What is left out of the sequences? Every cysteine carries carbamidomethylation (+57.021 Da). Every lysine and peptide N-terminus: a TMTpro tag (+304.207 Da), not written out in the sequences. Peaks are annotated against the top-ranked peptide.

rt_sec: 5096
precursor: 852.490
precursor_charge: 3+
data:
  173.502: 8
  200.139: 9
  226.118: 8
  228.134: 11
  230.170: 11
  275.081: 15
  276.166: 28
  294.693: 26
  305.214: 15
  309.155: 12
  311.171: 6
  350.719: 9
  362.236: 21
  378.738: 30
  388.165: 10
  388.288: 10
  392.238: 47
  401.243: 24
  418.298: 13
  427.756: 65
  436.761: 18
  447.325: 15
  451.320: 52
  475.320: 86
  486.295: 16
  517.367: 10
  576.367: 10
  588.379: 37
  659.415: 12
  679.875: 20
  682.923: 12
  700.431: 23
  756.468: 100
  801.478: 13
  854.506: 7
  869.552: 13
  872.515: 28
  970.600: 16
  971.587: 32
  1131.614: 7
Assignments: y4 (756.47), b2 (475.32), y1 (451.32), y2 (588.38), b7 (971.59), y4^2 (378.74), b6 (872.52), y2^2 (294.69), b4 (700.43), b1 (362.24), y6 (970.60), tag ion (305.21), internal-CN (275.08), a2 (447.33), b5 (801.48), y5 (869.55), y3 (659.42), internal-NL (228.13), internal-CNL (388.17), internal-NL-CO (200.14), internal-PQ (226.12), b8 (1131.61), b6-H2O (854.51)
Assignment: GLPQTAVCNLNITLPAHK
Conf.: confident, 99%
Alternative assignments: none close
Intensity explained: 65%; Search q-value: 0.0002

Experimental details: Biological source: Rattus norvegicus. Sample conditions: material: whole brain. The proteins underwent trypsin digestion. Acquired on Orbitrap Fusion with HCD.